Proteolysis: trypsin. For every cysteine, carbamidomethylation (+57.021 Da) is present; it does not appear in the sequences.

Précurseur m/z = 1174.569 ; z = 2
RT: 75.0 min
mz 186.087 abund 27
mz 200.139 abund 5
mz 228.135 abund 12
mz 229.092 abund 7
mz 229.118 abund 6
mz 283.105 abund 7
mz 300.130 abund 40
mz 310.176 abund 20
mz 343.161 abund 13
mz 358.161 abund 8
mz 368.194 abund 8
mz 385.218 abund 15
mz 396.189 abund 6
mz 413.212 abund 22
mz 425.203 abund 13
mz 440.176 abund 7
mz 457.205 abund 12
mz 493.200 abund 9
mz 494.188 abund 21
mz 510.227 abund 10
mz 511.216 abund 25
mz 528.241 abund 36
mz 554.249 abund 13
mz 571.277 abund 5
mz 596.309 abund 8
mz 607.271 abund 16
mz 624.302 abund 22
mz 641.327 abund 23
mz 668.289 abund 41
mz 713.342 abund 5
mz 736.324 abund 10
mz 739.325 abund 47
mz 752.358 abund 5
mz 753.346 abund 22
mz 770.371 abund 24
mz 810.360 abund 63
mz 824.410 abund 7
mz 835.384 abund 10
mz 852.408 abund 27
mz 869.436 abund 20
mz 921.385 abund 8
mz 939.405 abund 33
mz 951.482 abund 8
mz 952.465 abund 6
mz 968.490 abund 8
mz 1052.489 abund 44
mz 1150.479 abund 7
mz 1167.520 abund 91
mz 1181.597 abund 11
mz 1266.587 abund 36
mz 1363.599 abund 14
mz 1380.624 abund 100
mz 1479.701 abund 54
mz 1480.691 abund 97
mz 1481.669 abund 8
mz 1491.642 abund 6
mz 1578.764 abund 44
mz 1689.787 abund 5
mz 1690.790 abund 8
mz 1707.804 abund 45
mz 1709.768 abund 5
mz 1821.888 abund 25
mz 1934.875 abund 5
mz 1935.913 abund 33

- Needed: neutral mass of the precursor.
  Applying (m/z − 1.00728) × 2 yields 2347.123 Da.

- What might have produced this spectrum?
  ANNLDIEVVNVDLEAANEDYK - 99%

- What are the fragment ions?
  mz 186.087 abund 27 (b2)
mz 200.139 abund 5 (NL-CO internal)
mz 228.135 abund 12 (NL internal)
mz 229.092 abund 7 (NN internal)
mz 229.118 abund 6 (LD internal)
mz 283.105 abund 7 (b3-NH3)
mz 300.130 abund 40 (b3)
mz 310.176 abund 20 (y2)
mz 343.161 abund 13 (NLD internal)
mz 358.161 abund 8 (DIE internal)
mz 368.194 abund 8 (none)
mz 385.218 abund 15 (a4)
mz 396.189 abund 6 (b4-NH3)
mz 413.212 abund 22 (b4)
mz 425.203 abund 13 (y3)
mz 440.176 abund 7 (none)
mz 457.205 abund 12 (NNLD internal)
mz 493.200 abund 9 (none)
mz 494.188 abund 21 (none)
mz 510.227 abund 10 (b5-H2O)
mz 511.216 abund 25 (b5-NH3)
mz 528.241 abund 36 (b5)
mz 554.249 abund 13 (y4)
mz 571.277 abund 5 (none)
mz 596.309 abund 8 (none)
mz 607.271 abund 16 (none)
mz 624.302 abund 22 (b6-NH3)
mz 641.327 abund 23 (b6)
mz 668.289 abund 41 (y5)
mz 713.342 abund 5 (none)
mz 736.324 abund 10 (none)
mz 739.325 abund 47 (y6)
mz 752.358 abund 5 (b7-H2O)
mz 753.346 abund 22 (b7-NH3)
mz 770.371 abund 24 (b7)
mz 810.360 abund 63 (y7)
mz 824.410 abund 7 (none)
mz 835.384 abund 10 (none)
mz 852.408 abund 27 (b8-NH3)
mz 869.436 abund 20 (b8)
mz 921.385 abund 8 (y8-H2O)
mz 939.405 abund 33 (y8)
mz 951.482 abund 8 (b9-NH3)
mz 952.465 abund 6 (none)
mz 968.490 abund 8 (none)
mz 1052.489 abund 44 (y9)
mz 1150.479 abund 7 (y10-NH3)
mz 1167.520 abund 91 (y10)
mz 1181.597 abund 11 (none)
mz 1266.587 abund 36 (y11)
mz 1363.599 abund 14 (y12-NH3)
mz 1380.624 abund 100 (y12)
mz 1479.701 abund 54 (y13)
mz 1480.691 abund 97 (none)
mz 1481.669 abund 8 (none)
mz 1491.642 abund 6 (none)
mz 1578.764 abund 44 (y14)
mz 1689.787 abund 5 (y15-H2O)
mz 1690.790 abund 8 (y15-NH3)
mz 1707.804 abund 45 (y15)
mz 1709.768 abund 5 (none)
mz 1821.888 abund 25 (none)
mz 1934.875 abund 5 (none)
mz 1935.913 abund 33 (y17)